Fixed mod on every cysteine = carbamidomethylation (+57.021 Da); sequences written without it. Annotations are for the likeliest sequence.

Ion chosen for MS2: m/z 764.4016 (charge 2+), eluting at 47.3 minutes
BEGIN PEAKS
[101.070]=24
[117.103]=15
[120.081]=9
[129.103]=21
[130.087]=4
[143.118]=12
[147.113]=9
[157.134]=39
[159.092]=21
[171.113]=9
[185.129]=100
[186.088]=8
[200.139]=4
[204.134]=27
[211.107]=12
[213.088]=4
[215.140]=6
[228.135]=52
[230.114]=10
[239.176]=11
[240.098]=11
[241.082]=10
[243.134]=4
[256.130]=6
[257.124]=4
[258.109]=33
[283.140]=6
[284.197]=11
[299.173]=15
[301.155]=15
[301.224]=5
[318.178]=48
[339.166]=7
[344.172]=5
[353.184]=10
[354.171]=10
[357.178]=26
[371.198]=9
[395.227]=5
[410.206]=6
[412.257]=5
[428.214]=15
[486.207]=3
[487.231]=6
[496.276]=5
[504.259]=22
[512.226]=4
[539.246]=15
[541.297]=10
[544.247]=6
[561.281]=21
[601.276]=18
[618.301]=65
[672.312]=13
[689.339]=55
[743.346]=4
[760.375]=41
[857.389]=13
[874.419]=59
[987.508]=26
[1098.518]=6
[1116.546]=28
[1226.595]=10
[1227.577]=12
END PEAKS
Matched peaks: y1 at 147.113 | y2 at 204.134 | y3 at 318.178 | y4 at 504.259 | y5 at 561.281 | y6 at 618.301 | y7 at 689.339 | y8 at 760.375 | y9 at 874.419 | y10 at 987.508 | y11 at 1116.546 | b2 at 185.129 | b3 at 284.197 | b4 at 412.257 | b5 at 541.297 | y1-H2O at 129.103 | y1-NH3 at 130.087 | y3-NH3 at 301.155 | y4-NH3 at 487.231 | y5-NH3 at 544.247 | y6-NH3 at 601.276 | y7-NH3 at 672.312 | y8-NH3 at 743.346 | y9-NH3 at 857.389 | y12-H2O at 1226.595 | y12-NH3 at 1227.577 | b4-NH3 at 395.227 | a2 at 157.134 | internal AV-CO at 143.118 | internal AV at 171.113 | internal NA at 186.088 | internal VQ-CO at 200.139 | internal EI-CO at 215.140 | internal VQ at 228.135 | internal QE-CO at 230.114 | internal QE-H2O at 240.098 | internal EI at 243.134 | internal NAA at 257.124 | internal QE at 258.109 | internal AVQ at 299.173 | internal VQE-H2O at 339.166 | internal VQE at 357.178 | internal AVQE at 428.214 | Imm-Q at 101.070 | Imm-W at 159.092
Assignment: LAVQEINAAGGWNGK (99%)
Mods: none; Molecular formula: C67H106N20O21; Calculated mass: 1526.7841 Da; Precursor error: +2.9 ppm; Explained intensity: 86%; Measured neutral mass: 1526.789 Da

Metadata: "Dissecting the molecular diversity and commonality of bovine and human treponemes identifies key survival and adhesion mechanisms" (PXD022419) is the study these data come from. Recorded for this sample: material: cell pellet. Enzyme: trypsin. Spectrometer: Q Exactive.